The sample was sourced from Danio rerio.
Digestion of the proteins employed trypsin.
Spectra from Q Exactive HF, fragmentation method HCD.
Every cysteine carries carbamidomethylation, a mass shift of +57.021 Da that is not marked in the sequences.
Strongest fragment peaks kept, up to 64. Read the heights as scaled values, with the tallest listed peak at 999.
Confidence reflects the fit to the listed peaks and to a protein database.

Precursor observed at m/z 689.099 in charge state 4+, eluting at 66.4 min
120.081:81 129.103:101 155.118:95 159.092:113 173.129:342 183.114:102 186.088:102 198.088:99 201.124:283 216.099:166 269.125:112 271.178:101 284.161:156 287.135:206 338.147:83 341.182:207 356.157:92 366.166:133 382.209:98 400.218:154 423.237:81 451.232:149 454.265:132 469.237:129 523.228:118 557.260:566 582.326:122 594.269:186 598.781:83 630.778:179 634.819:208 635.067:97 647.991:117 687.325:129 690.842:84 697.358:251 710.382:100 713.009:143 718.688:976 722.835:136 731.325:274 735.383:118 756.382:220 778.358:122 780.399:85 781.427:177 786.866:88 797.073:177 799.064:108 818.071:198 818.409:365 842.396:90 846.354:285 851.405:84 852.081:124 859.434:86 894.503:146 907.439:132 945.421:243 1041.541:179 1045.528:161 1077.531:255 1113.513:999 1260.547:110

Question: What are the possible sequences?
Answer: LSTGGALPDKLQQALM(+15.99)PAVDHATCSR
Probability correct: 99%

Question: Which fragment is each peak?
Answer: y4 523.228 | y5 +A 594.269 | y6 +H 731.325 | y6++ 366.166 | y7 +D 846.354 | y8 +V 945.421 | y10 +PA 1113.513 | y10++ 557.260 | y11 +M(+15.99) 1260.547 | y11++ 630.778 | y12++ +L 687.325 | y13++ +A 722.835 | y14++ +Q 786.866 | y16++ +LQ 907.439 | y17+++ +K 647.991 | y19++ +PD 1077.531 | y19+++ 718.688 | y20+++ +L 756.382 | y22+++ +GA 799.064 | y23+++ +G 818.071 | b2 +LS 201.124 | y11-CH4SO++ 598.781 | y13-CH4SO++ 690.842 | y14-NH3++ 778.358 | y19-CH4SO++ 1045.528 | b2-H2O 183.114 | b3-H2O 284.161 | b4-H2O 341.182 | b6-H2O 469.237 | b7-H2O 582.326 | a2 173.129 | int. GGA 186.088 | int. TGG-H2O 198.088 | int. TGG 216.099 | int. TGGA 287.135 | int. LPDK 454.265 | int. PDKLQQ 710.382 | y23+++ 13C 818.409

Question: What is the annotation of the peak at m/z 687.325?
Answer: The ion y12++ gives the peak at m/z 687.325; it corresponds to the last 12 residues (LMPAVDHATCSR), charge 2+.

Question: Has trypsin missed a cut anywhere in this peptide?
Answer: 1 in total, after K10.